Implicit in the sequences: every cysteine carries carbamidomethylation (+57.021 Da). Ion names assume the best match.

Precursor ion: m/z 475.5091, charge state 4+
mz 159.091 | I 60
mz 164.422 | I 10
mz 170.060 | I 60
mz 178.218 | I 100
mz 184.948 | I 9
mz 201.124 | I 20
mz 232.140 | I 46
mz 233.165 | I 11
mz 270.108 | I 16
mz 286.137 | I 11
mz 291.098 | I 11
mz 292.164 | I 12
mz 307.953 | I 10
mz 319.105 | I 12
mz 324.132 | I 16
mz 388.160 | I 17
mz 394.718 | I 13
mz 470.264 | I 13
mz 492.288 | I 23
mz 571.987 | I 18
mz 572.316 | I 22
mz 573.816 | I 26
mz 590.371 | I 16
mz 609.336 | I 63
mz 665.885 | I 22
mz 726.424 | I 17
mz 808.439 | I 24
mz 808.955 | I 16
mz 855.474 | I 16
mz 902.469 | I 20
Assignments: Imm-W (159.091), PGD internal (270.108), y7 2+ (492.288), y8 2+ (573.816), y9 2+ (609.336), y10 2+ (665.885), y5 (726.424), y13 2+ (808.439), y6 (855.474)
Potential peptides: {"WPGDILAYKEHLK[GG]SK": "75%", "WPGDILAYKEHLKSK[GG]": "20%"}
From protein: ATP-binding cassette sub-family F member 2 (ABCF2, Q9UG63); Measured neutral mass: 1898.007 Da

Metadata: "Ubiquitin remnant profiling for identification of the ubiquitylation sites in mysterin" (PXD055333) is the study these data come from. Species sampled: Homo sapiens. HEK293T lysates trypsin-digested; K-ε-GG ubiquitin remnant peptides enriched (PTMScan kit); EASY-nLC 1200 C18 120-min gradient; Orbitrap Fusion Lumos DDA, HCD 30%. Sample details: strain: HEK293T; material: cells; genotype: mysterin RING finger and RZ finger mutant (H4014N/H4509A) overexpression; extract: K-ε-GG ubiquitin remnant peptide enrichment. Enzyme: trypsin. Peptides were fragmented with HCD and the spectra were recorded on Orbitrap Fusion Lumos.